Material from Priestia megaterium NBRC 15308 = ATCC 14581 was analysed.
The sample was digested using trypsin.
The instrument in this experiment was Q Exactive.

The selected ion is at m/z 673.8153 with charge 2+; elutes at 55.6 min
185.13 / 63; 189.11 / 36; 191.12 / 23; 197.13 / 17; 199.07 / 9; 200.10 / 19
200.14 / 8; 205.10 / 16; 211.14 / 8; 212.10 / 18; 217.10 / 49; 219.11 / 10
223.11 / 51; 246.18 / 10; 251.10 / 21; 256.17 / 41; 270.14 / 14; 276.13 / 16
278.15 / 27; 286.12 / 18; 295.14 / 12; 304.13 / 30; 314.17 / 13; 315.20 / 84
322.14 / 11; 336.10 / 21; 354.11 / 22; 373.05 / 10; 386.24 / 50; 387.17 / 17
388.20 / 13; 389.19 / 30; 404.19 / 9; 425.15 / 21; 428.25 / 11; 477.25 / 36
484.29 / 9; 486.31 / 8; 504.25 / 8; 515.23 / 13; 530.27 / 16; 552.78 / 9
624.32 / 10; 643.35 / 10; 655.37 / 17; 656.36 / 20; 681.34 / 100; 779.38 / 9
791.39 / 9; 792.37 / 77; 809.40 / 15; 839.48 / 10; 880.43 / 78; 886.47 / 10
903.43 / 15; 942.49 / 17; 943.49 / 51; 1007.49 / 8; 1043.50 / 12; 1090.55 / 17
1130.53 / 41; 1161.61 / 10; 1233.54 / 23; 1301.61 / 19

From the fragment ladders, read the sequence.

Precursor: m/z 673.8153; charge: 2+; neutral mass: 1345.616 Da.

y ions, from the C-terminus, starting at water plus a proton (19.018):
y2 278.15: +259.13 = possibly K + M
y4 477.25: +199.10 = possibly A + Q
y5 624.32: +147.07 = F
y6 681.34: +57.02 = G
y7 809.40: +128.06 = Q
y8 880.43: +71.03 = A
y9 1043.50: +163.07 = Y
y10 1130.53: +87.03 = S
y11 1233.54: +103.01 = C
Last y ion to whole peptide (MH+): 113.08 = L/I

b fragments, read from the N-terminus, starting with one proton (1.007):
b2 217.10: +216.09 = possibly C + L/I, or D + T, or E + S
b3 304.13: +87.03 = S

Together the steps give LCSYAQGF{199.10}{259.13}, with each open stretch written as its mass. I and L are not distinguished.

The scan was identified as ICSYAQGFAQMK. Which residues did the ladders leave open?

199.10 Da is AQ, whose residues add up to 199.096.
259.13 Da is MK, whose residues add up to 259.135.
Its calculated mass is 1345.616 Da, and the precursor gives 1345.616.

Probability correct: 0.99
Identified fragments:
mz,ion
189.11,a2
217.10,b2
276.13,a3
278.15,y2
286.12,b3-H2O
304.13,b3
322.14,internal-SYA
336.10,internal-CSY-H2O
354.11,internal-CSY
388.20,y3-H2O
389.19,y3-NH3
404.19,internal-AQGF
425.15,internal-CSYA
477.25,y4
624.32,y5
681.34,y6
792.37,y7-NH3
809.40,y7
880.43,y8
1043.50,y9
1130.53,y10
1233.54,y11